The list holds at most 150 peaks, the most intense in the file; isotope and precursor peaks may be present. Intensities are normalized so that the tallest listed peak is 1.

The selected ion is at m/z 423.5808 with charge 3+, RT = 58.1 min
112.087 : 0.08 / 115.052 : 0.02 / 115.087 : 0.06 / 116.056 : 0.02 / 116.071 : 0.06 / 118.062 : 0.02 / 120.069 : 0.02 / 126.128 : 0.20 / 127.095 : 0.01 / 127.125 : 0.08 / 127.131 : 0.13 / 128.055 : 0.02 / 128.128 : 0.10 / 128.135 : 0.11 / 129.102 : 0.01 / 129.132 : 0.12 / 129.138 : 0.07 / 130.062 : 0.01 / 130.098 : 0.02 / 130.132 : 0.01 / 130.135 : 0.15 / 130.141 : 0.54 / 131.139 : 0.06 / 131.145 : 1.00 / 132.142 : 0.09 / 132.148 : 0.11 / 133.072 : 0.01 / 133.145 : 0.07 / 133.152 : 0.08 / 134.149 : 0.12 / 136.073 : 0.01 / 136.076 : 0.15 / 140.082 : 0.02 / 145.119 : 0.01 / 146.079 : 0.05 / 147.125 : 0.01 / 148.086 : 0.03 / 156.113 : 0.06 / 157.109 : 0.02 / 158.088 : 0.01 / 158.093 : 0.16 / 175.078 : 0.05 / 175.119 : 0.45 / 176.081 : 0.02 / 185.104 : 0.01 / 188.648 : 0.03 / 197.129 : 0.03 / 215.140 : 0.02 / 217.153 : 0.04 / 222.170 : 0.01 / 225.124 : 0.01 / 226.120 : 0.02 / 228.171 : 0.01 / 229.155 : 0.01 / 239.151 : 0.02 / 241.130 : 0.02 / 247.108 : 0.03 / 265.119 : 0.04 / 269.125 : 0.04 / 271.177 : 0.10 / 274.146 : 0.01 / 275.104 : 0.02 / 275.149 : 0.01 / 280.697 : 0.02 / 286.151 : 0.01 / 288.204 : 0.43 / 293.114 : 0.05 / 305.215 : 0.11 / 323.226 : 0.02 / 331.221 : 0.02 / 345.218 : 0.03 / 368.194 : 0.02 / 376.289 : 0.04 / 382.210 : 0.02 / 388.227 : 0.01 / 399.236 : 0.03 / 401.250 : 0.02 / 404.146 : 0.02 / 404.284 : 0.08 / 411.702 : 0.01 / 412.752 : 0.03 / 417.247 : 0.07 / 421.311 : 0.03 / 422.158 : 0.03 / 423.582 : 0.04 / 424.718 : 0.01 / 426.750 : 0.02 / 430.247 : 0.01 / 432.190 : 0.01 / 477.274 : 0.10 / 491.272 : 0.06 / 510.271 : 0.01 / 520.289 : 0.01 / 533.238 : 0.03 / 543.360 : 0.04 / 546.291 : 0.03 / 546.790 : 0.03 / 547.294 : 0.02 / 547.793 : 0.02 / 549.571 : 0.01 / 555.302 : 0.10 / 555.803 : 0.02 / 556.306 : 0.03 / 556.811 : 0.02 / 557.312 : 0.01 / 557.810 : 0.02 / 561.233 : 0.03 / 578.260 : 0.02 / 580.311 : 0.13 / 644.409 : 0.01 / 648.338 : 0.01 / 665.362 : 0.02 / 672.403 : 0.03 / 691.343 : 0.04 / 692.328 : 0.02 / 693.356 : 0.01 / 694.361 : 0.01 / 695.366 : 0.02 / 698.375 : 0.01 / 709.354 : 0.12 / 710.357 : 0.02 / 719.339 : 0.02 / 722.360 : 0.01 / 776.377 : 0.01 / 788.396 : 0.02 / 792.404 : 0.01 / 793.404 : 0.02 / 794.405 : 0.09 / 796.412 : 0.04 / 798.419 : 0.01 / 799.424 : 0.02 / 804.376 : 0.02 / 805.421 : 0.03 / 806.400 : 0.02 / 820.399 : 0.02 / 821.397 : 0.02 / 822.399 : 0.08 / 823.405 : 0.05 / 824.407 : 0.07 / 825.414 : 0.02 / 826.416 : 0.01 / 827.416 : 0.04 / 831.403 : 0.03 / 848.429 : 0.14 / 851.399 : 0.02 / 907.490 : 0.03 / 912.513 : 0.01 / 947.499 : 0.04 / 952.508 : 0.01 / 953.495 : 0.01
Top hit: (tmtpro)-VREYELR (prob. 0.99)
Mods: a TMTpro tag on the N-terminus
Calculated monoisotopic mass: 1267.7209 Da
Explained intensity: 69%
Backbone bonds with an ion: 6 of 6
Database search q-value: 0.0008
From protein: Large ribosomal subunit protein uL5 (Rpl11, Q9CXW4)
Taxon: Mus musculus
Order not shown by the fragments: none
Assigned peaks: 175.12 is y1, 288.20 is y2, 417.25 is y3, 580.31 is y4, 709.35 is y5, 404.28 is b1, 280.70 is b2(2+), 345.22 is b3(2+), 426.75 is b4(2+), 491.27 is b5(2+), 157.11 is y1-H2O, 158.09 is y1-NH3, 271.18 is y2-NH3, 399.24 is y3-H2O, 691.34 is y5-H2O, 692.33 is y5-NH3, 848.43 is y6-NH3, 543.36 is b2-NH3, 672.40 is b3-NH3, 376.29 is a1, 423.58 is p(3+), 265.12 is internal-EY-CO, 275.10 is internal-EY-H2O, 286.15 is internal-RE, 293.11 is internal-EY, 404.15 is internal-EYE-H2O, 422.16 is internal-EYE, 578.26 is internal-REYE, 112.09 is imm(R-NH3), 136.08 is imm(Y), 305.22 is intact tag, 126.13 is reporter ion, 127.13 is reporter ion, 127.13 is reporter ion, 128.13 is reporter ion, 128.14 is reporter ion, 129.13 is reporter ion, 129.14 is reporter ion, 130.13 is reporter ion, 130.14 is reporter ion, 130.14 is reporter ion, 131.14 is reporter ion, 131.15 is reporter ion, 132.14 is reporter ion, 132.15 is reporter ion, 133.15 is reporter ion, 133.15 is reporter ion, 134.15 is reporter ion, 710.36 is y5 iso1

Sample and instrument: Species of origin: Mus musculus. Sample details: strain: Ts65Dn x B6C3F1 offspring; material: cerebral cortex synaptic fraction; extract: Triton-insoluble synaptic fraction. Protease for the digest: trypsin. Note that the instrument was Orbitrap Fusion.